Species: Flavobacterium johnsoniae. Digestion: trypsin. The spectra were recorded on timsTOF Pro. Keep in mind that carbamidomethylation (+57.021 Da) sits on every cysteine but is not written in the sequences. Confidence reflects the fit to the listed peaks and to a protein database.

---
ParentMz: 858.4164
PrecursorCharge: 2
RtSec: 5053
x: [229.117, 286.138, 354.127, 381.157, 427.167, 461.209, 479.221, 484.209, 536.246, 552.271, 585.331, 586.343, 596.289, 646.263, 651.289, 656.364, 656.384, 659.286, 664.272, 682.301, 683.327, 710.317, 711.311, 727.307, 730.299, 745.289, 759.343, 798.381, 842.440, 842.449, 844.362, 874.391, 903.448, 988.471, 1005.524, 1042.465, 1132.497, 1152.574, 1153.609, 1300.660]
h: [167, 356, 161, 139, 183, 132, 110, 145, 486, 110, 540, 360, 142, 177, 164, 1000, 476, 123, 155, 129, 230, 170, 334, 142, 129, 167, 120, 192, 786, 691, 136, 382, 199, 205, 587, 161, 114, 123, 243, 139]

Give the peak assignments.
  585.33 y5
  656.36 y6
  842.45 y7
  1152.57 y9
  229.12 b2
  286.14 b3
  711.31 b6
  988.47 y8-NH3

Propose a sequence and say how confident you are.
DLGMFFYWAPAEIR, probability 99%

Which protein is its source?
Phosphate-selective porin O and P (SAMN05444388_11164, A0A1M7EWZ4), residues 198 to 211.

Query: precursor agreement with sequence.
The theoretical value, m/z 858.4162, yields a relative error of +0.3 ppm.

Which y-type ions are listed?
y5, y6, y7 and y9.